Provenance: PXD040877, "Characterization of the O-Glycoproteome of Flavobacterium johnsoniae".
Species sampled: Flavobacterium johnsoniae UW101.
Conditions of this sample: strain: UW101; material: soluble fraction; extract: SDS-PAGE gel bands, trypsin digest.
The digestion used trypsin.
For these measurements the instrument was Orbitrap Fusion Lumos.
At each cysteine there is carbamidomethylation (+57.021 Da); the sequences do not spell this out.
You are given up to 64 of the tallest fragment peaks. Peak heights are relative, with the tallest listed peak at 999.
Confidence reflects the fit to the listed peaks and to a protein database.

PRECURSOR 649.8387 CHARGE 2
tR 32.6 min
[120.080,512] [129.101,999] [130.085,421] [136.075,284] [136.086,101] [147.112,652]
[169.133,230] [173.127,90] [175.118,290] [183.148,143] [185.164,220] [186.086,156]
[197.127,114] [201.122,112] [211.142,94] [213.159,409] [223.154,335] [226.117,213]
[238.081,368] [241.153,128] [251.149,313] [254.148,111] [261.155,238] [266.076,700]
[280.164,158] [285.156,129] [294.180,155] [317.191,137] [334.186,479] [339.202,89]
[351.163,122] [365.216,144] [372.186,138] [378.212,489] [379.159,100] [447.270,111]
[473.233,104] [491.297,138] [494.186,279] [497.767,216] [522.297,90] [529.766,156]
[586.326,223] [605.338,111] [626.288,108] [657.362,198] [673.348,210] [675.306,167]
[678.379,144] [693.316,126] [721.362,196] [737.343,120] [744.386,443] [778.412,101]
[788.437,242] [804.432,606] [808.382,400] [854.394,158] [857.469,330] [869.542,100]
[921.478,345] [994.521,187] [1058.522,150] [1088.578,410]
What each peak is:
- 147.112: y1+ +K
- 261.155: y2+ +N
- 737.343: y6+
- 808.382: y7+ +A
- 1058.522: y9+ +HI
- 529.766: y9++
- 241.153: b2+ +[+26.0157]-TL
- 378.212: b3+ +H
- 491.297: b4+ +I
- 129.101: y1-H2O+
- 130.085: y1-NH3+
- 372.186: y3-H2O+
- 473.233: y4-CH4SO+
- 673.348: y6-CH4SO+
- 744.386: y7-CH4SO+
- 857.469: y8-CH4SO+
- 994.521: y9-CH4SO+
- 497.767: y9-CH4SO++
- 213.159: a2+
Putative peptide: [+26.0157]-TLHIASLM[+15.9949]ENK
Certainty: 0.85
Alternative assignments: none
Mods: an acetaldehyde adduct on the N-terminus and oxidation on M8
Theoretical neutral mass: 1297.6700 Da
Precursor error: -5.5 ppm
Bond coverage: 6 of 10
Protein: Fmu (Sun) domain protein (Fjoh_4781, A5FAI6)
Residues: 239-249
Species: Flavobacterium johnsoniae
Measured neutral mass: 1297.663 Da